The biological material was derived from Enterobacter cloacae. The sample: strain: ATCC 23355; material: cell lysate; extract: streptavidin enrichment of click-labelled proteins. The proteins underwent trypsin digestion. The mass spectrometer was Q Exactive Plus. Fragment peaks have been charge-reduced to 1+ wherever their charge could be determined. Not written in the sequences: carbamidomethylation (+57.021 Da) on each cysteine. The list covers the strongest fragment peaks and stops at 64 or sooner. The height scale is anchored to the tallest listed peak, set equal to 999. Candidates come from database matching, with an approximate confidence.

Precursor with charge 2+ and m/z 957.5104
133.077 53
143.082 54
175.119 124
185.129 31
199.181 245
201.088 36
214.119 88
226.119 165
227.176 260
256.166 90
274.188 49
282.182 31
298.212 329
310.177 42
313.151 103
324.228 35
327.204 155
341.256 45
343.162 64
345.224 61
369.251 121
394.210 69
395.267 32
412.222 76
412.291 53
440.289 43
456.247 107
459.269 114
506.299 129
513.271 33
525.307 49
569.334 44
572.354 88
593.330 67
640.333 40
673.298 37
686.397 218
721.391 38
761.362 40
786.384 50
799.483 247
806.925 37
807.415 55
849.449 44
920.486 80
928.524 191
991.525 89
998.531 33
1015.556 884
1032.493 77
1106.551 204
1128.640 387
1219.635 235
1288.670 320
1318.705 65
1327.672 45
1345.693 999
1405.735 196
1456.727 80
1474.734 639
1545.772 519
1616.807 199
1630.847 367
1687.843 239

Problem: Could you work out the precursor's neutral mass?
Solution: 1913.006 Da; that is (m/z − 1.00728) times 2.

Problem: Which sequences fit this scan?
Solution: {"LIAAAEGCISELNLNAVR": "99%"}

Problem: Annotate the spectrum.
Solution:
143.082 → AA internal
175.119 → y1
185.129 → IA internal
199.181 → a2
201.088 → AE internal
214.119 → AAA internal
227.176 → b2
256.166 → IAA internal
274.188 → y2
298.212 → b3
327.204 → IAAA internal
341.256 → a4
343.162 → AAAE internal
345.224 → y3
369.251 → b4
412.291 → a5
440.289 → b5
459.269 → y4
569.334 → b6
572.354 → y5
686.397 → y6
786.384 → b8
799.483 → y7
928.524 → y8
998.531 → y9-NH3
1015.556 → y9
1128.640 → y10
1288.670 → y11
1327.672 → y12-H2O
1345.693 → y12
1456.727 → y13-H2O
1474.734 → y13
1545.772 → y14
1616.807 → y15
1687.843 → y16

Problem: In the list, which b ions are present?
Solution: b2, b3, b4, b5, b6 and b8.

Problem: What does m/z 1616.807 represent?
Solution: The signal at m/z 1616.807 corresponds to y15, namely the last 15 residues (AAEGCISELNLNAVR), charge 1+.